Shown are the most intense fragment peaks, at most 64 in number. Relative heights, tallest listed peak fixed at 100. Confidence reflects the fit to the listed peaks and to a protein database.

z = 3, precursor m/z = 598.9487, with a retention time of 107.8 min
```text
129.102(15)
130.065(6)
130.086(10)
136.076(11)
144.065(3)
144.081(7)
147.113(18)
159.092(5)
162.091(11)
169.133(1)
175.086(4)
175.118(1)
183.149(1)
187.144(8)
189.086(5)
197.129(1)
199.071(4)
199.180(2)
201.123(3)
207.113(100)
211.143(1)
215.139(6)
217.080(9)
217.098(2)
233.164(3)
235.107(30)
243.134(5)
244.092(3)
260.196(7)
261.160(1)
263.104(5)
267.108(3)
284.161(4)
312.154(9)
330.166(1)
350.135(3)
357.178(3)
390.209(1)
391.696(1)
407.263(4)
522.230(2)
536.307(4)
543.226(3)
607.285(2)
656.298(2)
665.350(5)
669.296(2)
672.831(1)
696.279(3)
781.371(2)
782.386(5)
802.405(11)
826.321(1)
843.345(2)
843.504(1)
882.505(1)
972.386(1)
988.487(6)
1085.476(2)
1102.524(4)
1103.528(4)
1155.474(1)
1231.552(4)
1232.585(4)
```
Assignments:
y1 147.113
y2 260.196
y3 407.263
y4 536.307
y5 665.350
y6 802.405
y7 988.487
y8 1102.524
y10++ 672.831
b2 235.107
b3 350.135
y1-H2O 129.102
y1-NH3 130.086
y9-H2O++ 607.285
b2-H2O 217.098
a2 207.113
int TL-CO 187.144
int DT-CO 189.086
int TL-H2O 197.129
int DT-H2O 199.071
int TL 215.139
int DT 217.080
int FL-CO 233.164
int LE 243.134
int EN 244.092
int FL 261.160
int FD 263.104
int HE 267.108
int DTL-H2O 312.154
int DTL 330.166
int LEN 357.178
imm W 159.092
y8 isotope 1103.528
Leading candidate: SFDTLENWHEEFLK 99%
PTMs: none | Molecular formula: C83H115N19O26 | Precursor error: -1.0 ppm | Cleavages seen: 11 of 13 | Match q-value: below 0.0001

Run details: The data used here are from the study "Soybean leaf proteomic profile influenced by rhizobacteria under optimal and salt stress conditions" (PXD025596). Sample source (organism): Glycine max. Recorded for this sample: material: leaf; setting: growth chamber, vermiculite; time: 28 days after planting. Protease used: trypsin. The instrument in this experiment was Q Exactive HF.